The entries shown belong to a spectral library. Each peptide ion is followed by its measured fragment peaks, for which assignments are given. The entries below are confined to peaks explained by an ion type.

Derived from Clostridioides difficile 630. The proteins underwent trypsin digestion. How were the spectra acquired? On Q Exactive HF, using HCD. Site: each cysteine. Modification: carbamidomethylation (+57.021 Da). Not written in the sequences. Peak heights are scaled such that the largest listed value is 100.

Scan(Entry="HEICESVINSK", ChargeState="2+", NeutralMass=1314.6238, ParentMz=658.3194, data=[(110.072,100,"imm. H"),(129.103,21,"y1-H2O"),(130.087,10,"y1-NH3"),(147.113,21,"y1"),(216.136,8,"y2-H2O"),(234.146,35,"y2"),(239.114,37,"a2"),(249.099,23,"b2-H2O"),(267.108,81,"b2"),(290.081,7,"internal CE"),(331.161,16,"y3-NH3"),(348.188,43,"y3"),(362.182,27,"b3-H2O"),(380.193,20,"b3"),(444.246,6,"y4-NH3"),(461.272,25,"y4"),(647.378,9,"y6"),(669.271,11,"b5"),(738.296,13,"b6-H2O"),(756.300,17,"b6"),(776.423,8,"y7"),(837.355,28,"b7-H2O"),(855.367,34,"b7"),(936.443,20,"y8"),(968.456,17,"b8"),(1049.533,41,"y9"),(1178.575,20,"y10")])
Confidence in the match: 99%

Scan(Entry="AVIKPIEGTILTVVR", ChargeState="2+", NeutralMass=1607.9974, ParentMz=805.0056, data=[(129.114,1,"imm. R"),(143.118,7,"a2"),(171.113,14,"b2"),(175.119,4,"y1"),(183.150,3,"internal PI-CO"),(211.144,1,"internal PI"),(242.187,19,"internal IK"),(284.197,5,"b3"),(300.157,1,"internal IEG"),(587.385,1,"y5"),(599.362,4,"y11²⁺"),(663.413,12,"y12²⁺"),(858.540,11,"y8"),(1100.669,5,"y10"),(1197.722,100,"y11"),(1325.827,6,"y12")])
Confidence in the match: 99%

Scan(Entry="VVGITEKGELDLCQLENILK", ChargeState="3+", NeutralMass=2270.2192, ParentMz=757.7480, data=[(129.103,33,"y1-H2O"),(130.087,13,"y1-NH3"),(133.043,11,"imm. C(cam)"),(147.113,24,"y1"),(171.150,100,"a2"),(199.144,38,"b2"),(231.097,4,"internal TE"),(242.150,4,"internal QL"),(256.166,24,"b3"),(260.197,19,"y2"),(289.096,8,"internal CQ"),(357.176,10,"internal LEN"),(487.324,14,"y4"),(616.363,19,"y5"),(729.453,24,"y6"),(840.482,12,"y7-NH3"),(857.508,17,"y7"),(943.476,15,"y16-NH3²⁺"),(952.000,4,"y16²⁺"),(1017.539,22,"y8"),(1037.049,12,"y18²⁺"),(1130.625,8,"y9"),(1141.605,12,"b11"),(1245.656,10,"y10"),(1358.745,7,"y11"),(1544.783,15,"y13")])
Confidence in the match: 99%

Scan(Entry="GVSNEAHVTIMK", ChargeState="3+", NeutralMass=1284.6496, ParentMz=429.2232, data=[(104.053,6,"imm. M"),(110.072,9,"imm. H"),(129.102,100,"a2"),(130.087,15,"y1-NH3"),(147.113,18,"y1"),(157.097,10,"b2"),(187.108,10,"internal VS"),(202.082,13,"internal SN"),(226.119,4,"b3-H2O"),(278.153,11,"y2"),(331.126,6,"internal SNE"),(492.286,9,"y4"),(565.287,6,"y10²⁺"),(591.354,7,"y5"),(728.412,8,"y6"),(799.453,6,"y7"),(928.493,4,"y8")])
Confidence in the match: 99%